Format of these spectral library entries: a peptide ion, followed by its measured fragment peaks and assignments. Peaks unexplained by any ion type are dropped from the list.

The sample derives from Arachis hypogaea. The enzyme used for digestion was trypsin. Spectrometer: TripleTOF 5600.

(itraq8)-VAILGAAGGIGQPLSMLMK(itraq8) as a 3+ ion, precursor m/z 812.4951
298.1777 30 int. PLS
404.2807 100 b1
451.3182 85 y1
475.3186 87 b2
582.3611 53 y2
588.4037 78 b3
695.4514 45 y3
701.4906 36 b4
758.4973 46 b5
826.4812 51 y4
829.5446 45 b6
900.5908 20 b7
957.6217 16 b8
1014.6124 28 b9
1123.6663 23 y7
1312.8147 20 b12
Confidence: 0.99